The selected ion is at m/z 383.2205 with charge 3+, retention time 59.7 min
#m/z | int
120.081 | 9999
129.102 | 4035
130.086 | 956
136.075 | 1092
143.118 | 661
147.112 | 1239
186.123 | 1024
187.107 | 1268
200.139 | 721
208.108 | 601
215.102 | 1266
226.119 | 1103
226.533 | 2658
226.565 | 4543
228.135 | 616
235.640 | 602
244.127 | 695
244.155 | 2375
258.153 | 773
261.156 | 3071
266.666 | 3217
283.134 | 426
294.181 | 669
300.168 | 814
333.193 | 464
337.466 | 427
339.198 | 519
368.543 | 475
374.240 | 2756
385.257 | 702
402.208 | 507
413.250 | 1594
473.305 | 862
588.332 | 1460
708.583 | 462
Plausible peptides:
1. GKNLFDVLNK [confident]
Chemical formula: C52H86N14O15; Monoisotopic mass: 1146.6397 Da; Mass error: -0.0 ppm; Bonds covered: 8 of 9; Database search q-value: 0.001; Measured neutral mass: 1146.640 Da; Residues whose order the peaks leave open: G1-K2
Assigned peaks:
- 120.08: Imm-F
- 129.10: y(1)-H2O
- 130.09: y(1)-NH3
- 147.11: y(1)
- 186.12: b(2)
- 187.11: internal-DV-CO
- 200.14: internal-NL-CO
- 215.10: internal-DV
- 228.14: internal-NL
- 244.13: y(2)-NH3
- 261.16: y(2)
- 300.17: b(3)
- 374.24: y(3)
- 385.26: a(4)
- 413.25: b(4)
- 473.31: y(4)
- 588.33: y(5)

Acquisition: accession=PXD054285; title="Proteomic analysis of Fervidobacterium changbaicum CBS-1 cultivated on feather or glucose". The sample comes from Fervidobacterium changbaicum. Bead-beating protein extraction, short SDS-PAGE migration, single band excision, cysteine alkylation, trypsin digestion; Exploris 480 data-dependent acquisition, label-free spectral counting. Recorded for this sample: strain: CBS-1; genome: CP026721. The enzyme used for digestion was trypsin. Measurements were performed with Orbitrap Exploris 480 as the instrument.